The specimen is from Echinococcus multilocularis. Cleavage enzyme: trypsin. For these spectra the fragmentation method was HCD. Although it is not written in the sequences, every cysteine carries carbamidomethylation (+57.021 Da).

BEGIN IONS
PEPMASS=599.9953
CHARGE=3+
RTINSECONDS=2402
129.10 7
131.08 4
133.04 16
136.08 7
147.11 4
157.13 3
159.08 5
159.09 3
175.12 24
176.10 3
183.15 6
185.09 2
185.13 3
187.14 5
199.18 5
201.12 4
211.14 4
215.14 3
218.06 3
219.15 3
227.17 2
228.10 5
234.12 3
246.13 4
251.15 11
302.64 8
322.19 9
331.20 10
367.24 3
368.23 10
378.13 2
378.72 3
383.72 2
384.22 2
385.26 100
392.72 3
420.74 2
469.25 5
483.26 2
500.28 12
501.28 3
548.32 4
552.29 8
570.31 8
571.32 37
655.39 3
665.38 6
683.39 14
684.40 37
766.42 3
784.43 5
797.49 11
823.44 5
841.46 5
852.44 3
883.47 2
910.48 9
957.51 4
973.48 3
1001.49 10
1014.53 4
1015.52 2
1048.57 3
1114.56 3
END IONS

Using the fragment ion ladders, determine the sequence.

The precursor, m/z 599.9953 with charge state 3+, has neutral mass 1796.964 Da.

y ladder (C-terminus first), start = water + proton (19.018):
y1 175.12: +156.10 = R
y3 385.26: +210.14 = a mass that would fit L/I + P
y4 500.28: +115.02 = D
y5 571.32: +71.04 = A
y6 684.40: +113.08 = L/I
y7 797.49: +113.09 = L/I
y8 957.51: +160.02 = C(+57.02)
y9 1014.53: +57.02 = G
From: last y ion; to: whole peptide (MH+); difference: 783.44 = a stretch that the mass alone does not identify

b ions, from the N-terminus, starting at a proton (1.007):
b2 251.15: +250.14 = a mass that would fit H + L/I
b3 322.19: +71.04 = A
b4 469.25: +147.06 = F
b5 570.31: +101.06 = T
b6 683.39: +113.08 = L/I
b7 784.43: +101.04 = T
b8 841.46: +57.03 = G
b9 1001.49: +160.03 = C(+57.02)
b10 1114.56: +113.07 = L/I

These singly charged ions give only part of the sequence: (250.14 Da)AFTLTGCLLAD(210.14 Da)R. Leu and Ile weigh the same, so both are written L.

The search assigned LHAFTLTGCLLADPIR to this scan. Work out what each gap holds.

250.14 = LH (calculated 250.143)
210.14 = PI (calculated 210.137)
Its calculated mass is 1796.961 Da, and the precursor gives 1796.964.

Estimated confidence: 99%
Annotation:
131.08: int TG-CO
133.04: imm(C(cam))
157.13: int LA-CO
159.08: int TG
175.12: y1
183.15: int PI-CO
185.13: int LA
187.14: int TL-CO
199.18: int LL-CO
211.14: int PI
215.14: int TL
218.06: int GC
227.17: int LL
251.15: b2
322.19: b3
367.24: y3-H2O
368.23: y3-NH3
383.72: b7-H2O++
385.26: y3
392.72: b7++
469.25: b4
483.26: y4-NH3
500.28: y4
552.29: b5-H2O
570.31: b5
571.32: y5
655.39: a6
665.38: y12++
683.39: b6
684.40: y6
766.42: b7-H2O
784.43: b7
797.49: y7
823.44: b8-H2O
841.46: b8
957.51: y8
1001.49: b9
1014.53: y9
1114.56: b10